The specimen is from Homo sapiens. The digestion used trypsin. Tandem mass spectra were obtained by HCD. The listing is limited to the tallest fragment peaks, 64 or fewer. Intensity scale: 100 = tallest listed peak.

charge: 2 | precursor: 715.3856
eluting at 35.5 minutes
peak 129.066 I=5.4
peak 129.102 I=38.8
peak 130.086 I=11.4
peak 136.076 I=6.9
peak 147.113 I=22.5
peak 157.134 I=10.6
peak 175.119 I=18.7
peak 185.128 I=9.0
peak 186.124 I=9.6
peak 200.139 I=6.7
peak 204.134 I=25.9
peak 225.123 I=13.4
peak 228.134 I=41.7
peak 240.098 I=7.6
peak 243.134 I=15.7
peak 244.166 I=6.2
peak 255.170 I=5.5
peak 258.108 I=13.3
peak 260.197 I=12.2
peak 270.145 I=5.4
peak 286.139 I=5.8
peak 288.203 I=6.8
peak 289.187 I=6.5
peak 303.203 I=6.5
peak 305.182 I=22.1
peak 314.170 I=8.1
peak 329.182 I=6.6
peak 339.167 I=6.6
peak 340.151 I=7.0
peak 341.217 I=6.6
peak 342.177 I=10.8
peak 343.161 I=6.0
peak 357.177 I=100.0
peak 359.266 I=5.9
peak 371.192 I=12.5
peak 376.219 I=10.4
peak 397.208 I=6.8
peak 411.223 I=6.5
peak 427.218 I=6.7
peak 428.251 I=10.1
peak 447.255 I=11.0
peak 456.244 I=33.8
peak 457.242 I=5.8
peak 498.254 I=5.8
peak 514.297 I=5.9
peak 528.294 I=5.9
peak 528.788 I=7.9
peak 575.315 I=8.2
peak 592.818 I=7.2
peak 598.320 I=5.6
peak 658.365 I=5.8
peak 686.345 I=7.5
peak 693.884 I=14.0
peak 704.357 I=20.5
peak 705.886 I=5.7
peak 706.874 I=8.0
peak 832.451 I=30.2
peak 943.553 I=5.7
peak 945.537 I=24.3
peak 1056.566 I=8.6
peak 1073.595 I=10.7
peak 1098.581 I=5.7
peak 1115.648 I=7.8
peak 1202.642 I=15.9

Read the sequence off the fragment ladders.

The 2+ precursor at m/z 715.3856 corresponds to a neutral mass of 1428.757 Da.

y series | from C-terminus | start H2O + H+ (19.018):
y1 147.113: +128.095 = K
y2 204.134: +57.021 = G
y3 305.182: +101.048 = T
y4 376.219: +71.037 = A
y5 447.255: +71.036 = A
y6 575.315: +128.060 = Q
y7 704.357: +129.042 = E
y8 832.451: +128.094 = K
y9 945.537: +113.086 = L/I
y10 1073.595: +128.058 = Q
y11 1202.642: +129.047 = E
From the last y ion to the whole peptide (MH+): 227.12 = tentatively A + R, or L/I + N, or Q + V, order unknown

b series (read from the N-terminus; start 1.007, a proton):
b2 228.134: +227.127 = tentatively A + R, or L/I + N, or Q + V, order unknown
b3 357.177: +129.043 = E
b5 598.320: +241.143 = tentatively L/I + Q, order unknown

What the steps support is <227.127>EQLKEQAATGK; they leave the rest open. L = Leu or Ile.

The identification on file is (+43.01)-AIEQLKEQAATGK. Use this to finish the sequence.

(+43.01)-AI weighs 227.127, for the gap of 227.127.
Its calculated mass is 1428.757 Da, and the precursor gives 1428.757.

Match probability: 99%
Fragment annotation: 129.102 is y1-H2O; 130.086 is y1-NH3; 147.113 is y1; 186.124 is y2-H2O; 200.139 is a2; 204.134 is y2; 225.123 is internal IE-H2O; 228.134 is b2; 240.098 is internal EQ-H2O; 243.134 is internal IE; 258.108 is internal EQ; 305.182 is y3; 329.182 is a3; 339.167 is b3-H2O; 357.177 is b3; 371.192 is internal IEQ; 376.219 is y4; 447.255 is y5; 457.242 is internal KEQA; 528.294 is y10-H2O 2+; 528.788 is y10-NH3 2+; 575.315 is y6; 592.818 is y11-H2O 2+; 598.320 is b5; 658.365 is y12 2+; 686.345 is y7-H2O; 704.357 is y7; 706.874 is prec-NH3 2+; 832.451 is y8; 945.537 is y9; 1056.566 is y10-NH3; 1073.595 is y10; 1202.642 is y11